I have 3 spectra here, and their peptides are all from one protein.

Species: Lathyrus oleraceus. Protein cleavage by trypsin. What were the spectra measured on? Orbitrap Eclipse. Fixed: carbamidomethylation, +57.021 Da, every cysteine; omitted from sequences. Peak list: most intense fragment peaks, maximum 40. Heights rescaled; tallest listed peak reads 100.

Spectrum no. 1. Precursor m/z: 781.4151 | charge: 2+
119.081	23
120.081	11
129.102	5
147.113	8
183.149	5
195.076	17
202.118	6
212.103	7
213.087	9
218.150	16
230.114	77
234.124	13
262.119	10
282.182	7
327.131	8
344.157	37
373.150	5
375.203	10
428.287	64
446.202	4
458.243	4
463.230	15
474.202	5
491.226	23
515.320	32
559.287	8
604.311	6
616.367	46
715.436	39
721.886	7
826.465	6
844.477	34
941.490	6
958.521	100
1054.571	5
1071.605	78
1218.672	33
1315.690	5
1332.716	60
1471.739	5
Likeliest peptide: TQNFLNEVTSPLAK (0.99)
Peak assignments:
119.081	23	?
120.081	11	imm(F)
129.102	5	y1-18
147.113	8	y1
183.149	5	?
195.076	17	?
202.118	6	a2
212.103	7	b2-18
213.087	9	b2-17
218.150	16	y2
230.114	77	b2
234.124	13	int(NF-28)
262.119	10	int(NF)
282.182	7	int(PLA)
327.131	8	b3-17
344.157	37	b3
373.150	5	?
375.203	10	int(NFL)
428.287	64	y4
446.202	4	?
458.243	4	?
463.230	15	a4
474.202	5	b4-17
491.226	23	b4
515.320	32	y5
559.287	8	?
604.311	6	b5
616.367	46	y6
715.436	39	y7
721.886	7	y13-18^2
826.465	6	y8-18
844.477	34	y8
941.490	6	y9-17
958.521	100	y9
1054.571	5	y10-17
1071.605	78	y10
1218.672	33	y11
1315.690	5	y12-17
1332.716	60	y12
1471.739	5	?

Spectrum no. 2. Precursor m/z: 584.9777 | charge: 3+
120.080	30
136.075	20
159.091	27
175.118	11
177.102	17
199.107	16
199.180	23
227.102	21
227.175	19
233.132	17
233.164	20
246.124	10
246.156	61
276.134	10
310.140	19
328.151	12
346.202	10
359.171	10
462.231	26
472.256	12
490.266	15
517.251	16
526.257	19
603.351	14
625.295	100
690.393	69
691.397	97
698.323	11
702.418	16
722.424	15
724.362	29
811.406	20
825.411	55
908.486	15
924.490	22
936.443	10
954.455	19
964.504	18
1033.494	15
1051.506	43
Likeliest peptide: IFQTLVPETVYTDAR (0.99)
Peak assignments:
120.080	30	imm(F)
136.075	20	imm(Y)
159.091	27	?
175.118	11	y1
177.102	17	?
199.107	16	int(PE-28)
199.180	23	?
227.102	21	int(PE)
227.175	19	?
233.132	17	?
233.164	20	a2
246.124	10	?
246.156	61	y2
276.134	10	int(FQ)
310.140	19	int(PET-18)
328.151	12	int(PET)
346.202	10	?
359.171	10	?
462.231	26	y4
472.256	12	b4-18
490.266	15	b4
517.251	16	y9-18^2
526.257	19	y9^2
603.351	14	b5
625.295	100	y5
690.393	69	?
691.397	97	?
698.323	11	?
702.418	16	b6
722.424	15	?
724.362	29	y6
811.406	20	?
825.411	55	y7
908.486	15	?
924.490	22	?
936.443	10	y8-18
954.455	19	y8
964.504	18	?
1033.494	15	y9-18
1051.506	43	y9

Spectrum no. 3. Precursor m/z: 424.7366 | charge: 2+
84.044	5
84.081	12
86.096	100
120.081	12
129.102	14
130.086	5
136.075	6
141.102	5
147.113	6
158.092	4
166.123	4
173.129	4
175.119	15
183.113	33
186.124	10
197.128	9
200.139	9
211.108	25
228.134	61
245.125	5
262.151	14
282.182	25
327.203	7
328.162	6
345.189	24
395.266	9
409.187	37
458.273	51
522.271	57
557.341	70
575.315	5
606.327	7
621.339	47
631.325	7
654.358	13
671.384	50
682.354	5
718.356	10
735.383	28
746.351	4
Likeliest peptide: LNVLM(ox)SR (0.99)
Peak assignments:
84.044	5	?
84.081	12	?
86.096	100	imm(L/I)
120.081	12	?
129.102	14	?
130.086	5	?
136.075	6	?
141.102	5	?
147.113	6	?
158.092	4	y1-17
166.123	4	?
173.129	4	?
175.119	15	y1
183.113	33	?
186.124	10	?
197.128	9	?
200.139	9	a2
211.108	25	b2-17
228.134	61	b2
245.125	5	y2-17
262.151	14	y2
282.182	25	?
327.203	7	b3
328.162	6	?
345.189	24	y3-64
395.266	9	?
409.187	37	y3
458.273	51	y4-64
522.271	57	y4
557.341	70	y5-64
575.315	5	?
606.327	7	?
621.339	47	y5
631.325	7	?
654.358	13	?
671.384	50	y6-64
682.354	5	?
718.356	10	y6-17
735.383	28	y6
746.351	4	?

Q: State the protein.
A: Uncharacterized protein (KIW84_015818, A0A9D5H117, Pisum sativum).

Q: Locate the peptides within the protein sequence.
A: LNVLMSR (57-63), TQNFLNEVTSPLAK (64-77), IFQTLVPETVYTDAR (139-153).

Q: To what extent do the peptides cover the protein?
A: They cover 36 of 810 residues (4%).